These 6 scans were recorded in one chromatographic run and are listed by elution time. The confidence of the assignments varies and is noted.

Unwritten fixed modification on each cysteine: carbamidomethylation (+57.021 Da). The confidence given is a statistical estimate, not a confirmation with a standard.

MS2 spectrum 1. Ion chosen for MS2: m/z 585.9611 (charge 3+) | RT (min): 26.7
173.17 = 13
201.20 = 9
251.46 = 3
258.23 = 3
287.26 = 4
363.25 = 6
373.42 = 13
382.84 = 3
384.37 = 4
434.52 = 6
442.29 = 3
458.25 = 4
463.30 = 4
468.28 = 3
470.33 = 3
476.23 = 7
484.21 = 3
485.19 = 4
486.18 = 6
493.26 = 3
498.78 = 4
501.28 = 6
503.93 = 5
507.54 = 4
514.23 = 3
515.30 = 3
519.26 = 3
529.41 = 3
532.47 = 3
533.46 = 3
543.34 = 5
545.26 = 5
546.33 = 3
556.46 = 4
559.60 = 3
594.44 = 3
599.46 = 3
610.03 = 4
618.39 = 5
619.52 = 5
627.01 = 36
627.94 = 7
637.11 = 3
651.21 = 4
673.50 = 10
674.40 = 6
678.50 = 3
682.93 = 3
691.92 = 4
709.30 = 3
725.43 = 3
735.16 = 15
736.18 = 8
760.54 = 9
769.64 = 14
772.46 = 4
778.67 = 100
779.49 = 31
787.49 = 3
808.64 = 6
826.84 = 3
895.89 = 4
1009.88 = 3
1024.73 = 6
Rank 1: SLSSEPHM[+15.9949]VVTAQPTR
Probability: 0.35
Precursor neutral mass: 1754.861 Da
Annotated peaks: 778.67 y14++ | 627.01 y11++ | 735.16 y13++ | 769.64 y14-H2O++ | 173.17 a2 | 373.42 y3 | 673.50 y6 | 201.20 b2 | 772.46 y7 | 258.23 y2-H2O

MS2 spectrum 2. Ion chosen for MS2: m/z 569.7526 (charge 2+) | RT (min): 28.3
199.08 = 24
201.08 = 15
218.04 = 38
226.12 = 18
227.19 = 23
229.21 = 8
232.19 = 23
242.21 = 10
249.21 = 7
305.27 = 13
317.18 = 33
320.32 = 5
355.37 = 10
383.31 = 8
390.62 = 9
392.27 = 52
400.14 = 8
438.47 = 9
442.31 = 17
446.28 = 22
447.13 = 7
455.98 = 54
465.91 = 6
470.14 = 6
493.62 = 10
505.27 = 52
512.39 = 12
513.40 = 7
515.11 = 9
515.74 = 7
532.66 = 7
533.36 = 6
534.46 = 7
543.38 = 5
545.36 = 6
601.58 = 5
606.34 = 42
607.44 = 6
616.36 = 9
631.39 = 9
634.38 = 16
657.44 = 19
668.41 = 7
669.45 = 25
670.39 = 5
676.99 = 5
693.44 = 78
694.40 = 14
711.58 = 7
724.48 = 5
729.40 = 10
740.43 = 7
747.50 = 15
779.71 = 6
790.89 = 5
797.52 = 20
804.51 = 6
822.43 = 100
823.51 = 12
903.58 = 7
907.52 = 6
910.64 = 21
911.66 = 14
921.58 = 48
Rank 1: GCVQ[+0.9840]STLCGR
Probability: 0.99
Error: -0.0 ppm; Intensity explained: 56%; Bonds covered: 7 of 9; Taxon: Sus scrofa; Precursor neutral mass: 1137.491 Da
Annotated peaks: 822.43 y7 | 693.44 y6 | 392.27 y3 | 505.27 y4 | 921.58 y8 | 606.34 y5 | 218.04 b2 | 317.18 b3 | 232.19 y2 | 446.28 b4 | 634.38 b6 | 747.50 b7 | 694.40 y6 M+1 | 823.51 y7 M+1 | 729.40 b7-H2O | 616.36 b6-H2O | 447.13 b4 M+1 | 903.58 y8-H2O | 907.52 b8 | 607.44 y5 M+1 | 804.51 y7-H2O | 533.36 b5

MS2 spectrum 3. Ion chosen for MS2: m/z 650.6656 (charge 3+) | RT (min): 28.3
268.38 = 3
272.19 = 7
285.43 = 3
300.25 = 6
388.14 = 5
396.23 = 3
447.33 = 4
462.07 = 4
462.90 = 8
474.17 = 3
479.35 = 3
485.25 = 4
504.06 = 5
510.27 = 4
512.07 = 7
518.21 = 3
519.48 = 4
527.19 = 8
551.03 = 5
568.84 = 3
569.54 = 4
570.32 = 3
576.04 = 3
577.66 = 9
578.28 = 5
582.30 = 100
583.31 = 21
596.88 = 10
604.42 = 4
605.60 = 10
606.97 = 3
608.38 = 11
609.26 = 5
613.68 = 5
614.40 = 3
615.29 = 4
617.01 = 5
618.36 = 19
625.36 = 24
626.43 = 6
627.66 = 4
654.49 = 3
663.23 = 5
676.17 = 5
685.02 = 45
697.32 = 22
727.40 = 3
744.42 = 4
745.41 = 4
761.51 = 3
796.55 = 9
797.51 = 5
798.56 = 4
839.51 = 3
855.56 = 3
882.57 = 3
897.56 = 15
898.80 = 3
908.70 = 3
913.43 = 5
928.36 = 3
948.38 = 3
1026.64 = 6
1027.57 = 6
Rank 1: KRNPEPW[+15.9949]ETVDPNVPR
Probability: 0.50
Runners-up: KRNPEP[+15.9949]WETVDPNVPR - 0.20
Precursor neutral mass: 1948.975 Da
Annotated peaks, assuming the first: 582.30 y5 | 685.02 b11++ | 625.36 b5 | 697.32 y6 | 583.31 y5 M+1 | 618.36 b10-H2O++ | 897.56 y8 | 608.38 b5-NH3 or y15+++ | 796.55 y7 | 577.66 b9++ | 462.90 b7++ | 272.19 y2 | 626.43 b5 M+1 | 1026.64 y9 | 797.51 y7 M+1 | 485.25 y4

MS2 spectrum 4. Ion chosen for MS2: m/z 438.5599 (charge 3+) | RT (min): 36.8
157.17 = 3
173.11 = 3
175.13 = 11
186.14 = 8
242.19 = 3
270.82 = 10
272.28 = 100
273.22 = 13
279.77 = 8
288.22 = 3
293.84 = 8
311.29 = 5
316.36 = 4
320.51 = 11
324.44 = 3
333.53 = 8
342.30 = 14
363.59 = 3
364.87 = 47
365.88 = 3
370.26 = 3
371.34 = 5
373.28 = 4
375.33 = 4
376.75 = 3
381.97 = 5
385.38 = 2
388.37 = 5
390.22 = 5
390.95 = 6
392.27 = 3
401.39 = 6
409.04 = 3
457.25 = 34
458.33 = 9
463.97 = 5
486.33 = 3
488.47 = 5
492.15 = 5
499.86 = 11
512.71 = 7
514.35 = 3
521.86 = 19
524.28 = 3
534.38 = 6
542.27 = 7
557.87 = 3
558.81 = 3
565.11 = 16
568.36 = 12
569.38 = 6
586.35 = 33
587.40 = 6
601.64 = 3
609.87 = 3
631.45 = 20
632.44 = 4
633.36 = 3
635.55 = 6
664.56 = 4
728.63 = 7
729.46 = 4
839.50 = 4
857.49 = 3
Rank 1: GKW[+15.9949]PTPPFDPR
Probability: 0.75
Precursor neutral mass: 1312.658 Da
Annotated peaks: 272.28 y2 | 364.87 y6++ | 586.35 b5 | 631.45 y5 | 521.86 b9++ | 565.11 y9++ | 342.30 b6++ | 568.36 b5-H2O | 175.13 y1 | 293.84 b5++ | 186.14 b2 | 587.40 b5 M+1 | 534.38 y4 | 388.37 b3 | 463.97 y8++ | 632.44 y5 M+1 | 316.36 y5++ | 157.17 y1-H2O

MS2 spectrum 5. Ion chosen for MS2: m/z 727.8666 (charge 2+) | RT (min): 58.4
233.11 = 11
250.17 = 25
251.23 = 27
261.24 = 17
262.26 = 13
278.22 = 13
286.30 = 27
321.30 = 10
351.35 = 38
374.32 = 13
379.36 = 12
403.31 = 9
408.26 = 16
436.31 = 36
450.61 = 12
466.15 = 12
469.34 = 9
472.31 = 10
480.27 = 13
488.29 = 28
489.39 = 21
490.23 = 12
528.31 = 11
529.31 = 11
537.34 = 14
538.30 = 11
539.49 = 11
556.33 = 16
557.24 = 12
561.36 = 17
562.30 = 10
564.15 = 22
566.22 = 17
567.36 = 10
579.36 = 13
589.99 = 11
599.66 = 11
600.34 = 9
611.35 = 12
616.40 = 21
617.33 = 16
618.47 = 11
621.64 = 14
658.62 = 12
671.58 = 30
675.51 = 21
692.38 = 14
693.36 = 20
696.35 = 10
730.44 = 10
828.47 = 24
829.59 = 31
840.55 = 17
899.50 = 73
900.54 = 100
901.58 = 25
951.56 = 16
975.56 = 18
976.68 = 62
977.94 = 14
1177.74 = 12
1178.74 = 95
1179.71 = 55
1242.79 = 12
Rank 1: NYNSFVLQN[+0.9840]LNK
Probability: 0.55
Runners-up: NYNSFVLQ[+0.9840]NLNK - 0.20; NYNSFVLQNLN[+0.9840]K - 0.15
Taxon: Sus scrofa; Precursor neutral mass: 1453.719 Da
Annotated peaks, assuming the first: 976.68 y8 | 829.59 y7 | 250.17 a2 | 261.24 y2 or b2-NH3 | 374.32 y3 or b3-H2O | 278.22 b2 | 1177.74 y10 | 472.31 y4-NH3 | 730.44 y6 | 600.34 y5-NH3

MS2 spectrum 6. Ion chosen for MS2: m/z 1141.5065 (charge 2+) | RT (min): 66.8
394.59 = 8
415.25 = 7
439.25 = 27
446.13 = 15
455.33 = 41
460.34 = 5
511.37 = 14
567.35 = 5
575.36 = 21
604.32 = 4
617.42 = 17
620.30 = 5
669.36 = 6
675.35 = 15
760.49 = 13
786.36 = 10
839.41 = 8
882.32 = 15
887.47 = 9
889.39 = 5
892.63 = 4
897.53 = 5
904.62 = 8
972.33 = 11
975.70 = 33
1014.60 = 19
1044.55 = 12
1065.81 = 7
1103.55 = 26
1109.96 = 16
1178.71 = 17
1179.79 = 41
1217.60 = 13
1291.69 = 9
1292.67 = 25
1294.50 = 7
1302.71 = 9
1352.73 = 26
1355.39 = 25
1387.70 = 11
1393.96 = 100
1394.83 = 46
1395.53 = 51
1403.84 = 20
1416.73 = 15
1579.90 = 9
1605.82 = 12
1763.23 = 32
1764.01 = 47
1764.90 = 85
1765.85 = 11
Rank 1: GM[+15.9949]GAWPSWTLNCQN[+0.9840]SDTLAR
Probability: 0.50
Runners-up: GM[+15.9949]GAWPSWTLNCQ[+0.9840]NSDTLAR - 0.30; GM[+15.9949]GAWPSWTLN[+0.9840]CQNSDTLAR - 0.10
Taxon: Sus scrofa; Precursor neutral mass: 2280.998 Da
Annotated peaks, assuming the first: 1393.96 y12 | 1764.01 y15 | 1394.83 y12 M+1 | 1179.79 y10 | 975.70 y16++ | 1103.55 b10 | 1292.67 y11 | 575.36 y5 | 675.35 a7 | 1217.60 b11 | 760.49 y7-NH3 | 972.33 b9-H2O | 887.47 y8-H2O | 1579.90 y13 | 1065.81 y9 | 460.34 y4 | 889.39 b8

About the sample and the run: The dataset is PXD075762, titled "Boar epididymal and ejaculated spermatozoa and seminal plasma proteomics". Sample origin: Sus scrofa domesticus. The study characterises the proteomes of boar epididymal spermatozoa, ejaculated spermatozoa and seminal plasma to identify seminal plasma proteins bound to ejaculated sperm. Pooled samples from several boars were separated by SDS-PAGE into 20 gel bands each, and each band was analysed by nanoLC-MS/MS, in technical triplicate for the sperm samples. SDS protein extraction, SDS-PAGE (4-20%) cut into 20 bands, in-gel digestion, C18 zip-tip cleanup; nanoLC (PepMap C18 50 cm, 90 min gradient) on LTQ Orbitrap Velos, positive DDA top-20 CID. Sample conditions: strain: Pietrain; material: epididymal spermatozoa; health: mature fertile; fraction: gel band 19; extract: SDS extraction, SDS-PAGE in-gel tryptic digest. Proteins were proteolysed with trypsin. Spectra were acquired by CID fragmentation; the instrument was LTQ Orbitrap Velos. Fragment tolerance: 0.5 m/z.